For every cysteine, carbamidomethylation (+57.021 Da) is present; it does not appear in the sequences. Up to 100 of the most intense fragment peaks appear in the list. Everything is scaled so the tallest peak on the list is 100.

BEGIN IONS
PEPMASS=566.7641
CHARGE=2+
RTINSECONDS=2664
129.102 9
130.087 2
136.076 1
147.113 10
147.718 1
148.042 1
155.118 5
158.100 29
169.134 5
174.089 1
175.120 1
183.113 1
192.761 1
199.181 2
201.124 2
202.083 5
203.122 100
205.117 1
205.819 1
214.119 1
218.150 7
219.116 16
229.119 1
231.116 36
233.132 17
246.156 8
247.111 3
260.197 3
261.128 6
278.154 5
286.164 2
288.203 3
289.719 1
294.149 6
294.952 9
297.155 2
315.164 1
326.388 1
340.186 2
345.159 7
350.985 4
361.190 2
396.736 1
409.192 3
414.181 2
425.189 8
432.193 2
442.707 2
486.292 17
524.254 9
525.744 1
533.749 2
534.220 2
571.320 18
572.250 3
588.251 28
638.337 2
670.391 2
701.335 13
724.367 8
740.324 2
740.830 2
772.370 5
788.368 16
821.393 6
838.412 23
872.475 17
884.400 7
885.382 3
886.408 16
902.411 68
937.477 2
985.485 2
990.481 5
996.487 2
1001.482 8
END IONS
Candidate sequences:
1) MVNSLYM(ox)MK 70%
2) MVNSLYMM(ox)K 25%
Protein: Conserved oligomeric Golgi complex subunit 6 (COG6, Q9Y2V7); Position in protein: 501-509; Taxon: Homo sapiens; Precursor neutral mass: 1131.514 Da
Marked peaks for the leading candidate: y1-H2O = 129.10; y1-NH3 = 130.09; imm Y = 136.08; y1 = 147.11; internal-NS-CO = 174.09; internal-SL-H2O = 183.11; internal-SL = 201.12; internal-NS = 202.08; a2 = 203.12; internal-VN = 214.12; b2 = 231.12; y2-NH3 = 261.13; y2 = 278.15; internal-NSL-H2O = 297.16; internal-NSL = 315.16; b3 = 345.16; y3-CH4SO = 361.19; b4-H2O = 414.18; y3 = 425.19; b4 = 432.19; y7-H2O^2 = 442.71; y4-CH4SO = 524.25; y4 = 588.25; y5 = 701.34; y6-CH4SO = 724.37; y6 = 788.37; y7-CH4SO = 838.41; y7-H2O = 884.40; y7-NH3 = 885.38; y7 = 902.41; y8-CH4SO = 937.48; y8 = 1001.48

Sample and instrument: The origin of the sample is Homo sapiens. Fragmentation type: HCD.